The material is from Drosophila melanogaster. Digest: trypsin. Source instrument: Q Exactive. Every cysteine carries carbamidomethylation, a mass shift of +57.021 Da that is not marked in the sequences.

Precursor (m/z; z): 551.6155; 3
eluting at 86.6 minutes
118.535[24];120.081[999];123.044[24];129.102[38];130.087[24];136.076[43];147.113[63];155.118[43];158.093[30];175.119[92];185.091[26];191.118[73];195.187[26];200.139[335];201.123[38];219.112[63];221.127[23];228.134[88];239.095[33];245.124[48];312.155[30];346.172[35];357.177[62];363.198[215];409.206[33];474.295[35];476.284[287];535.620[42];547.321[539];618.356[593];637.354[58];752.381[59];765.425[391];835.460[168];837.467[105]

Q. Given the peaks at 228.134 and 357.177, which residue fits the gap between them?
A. A difference of 129.043 is observed; it matches glutamate (E), residue mass 129.043.

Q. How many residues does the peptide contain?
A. A total of 15 residues.

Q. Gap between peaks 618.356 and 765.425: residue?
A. Gap: 147.069 | Match: phenylalanine (F) | Residue mass: 147.068

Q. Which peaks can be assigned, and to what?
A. {"y_1": 175.12, "y_3": 363.20, "y_4": 476.28, "y_5": 547.32, "y_6": 618.36, "y_7": 765.43, "b_2": 228.13, "b_3": 357.18, "y_1-17": 158.09, "y_2-17": 245.12, "y_3-17": 346.17, "a_2": 200.14, "internal AF-28": 191.12, "internal SL": 201.12, "internal AF": 219.11, "imm. F": 120.08}

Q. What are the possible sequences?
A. NIEMESLAFAALTSR
Probability: 0.99

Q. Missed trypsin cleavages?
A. None present.

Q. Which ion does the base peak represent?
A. m/z 120.081: imm. F, the immonium ion of phenylalanine.

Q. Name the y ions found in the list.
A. y1, y3, y4, y5, y6 and y7.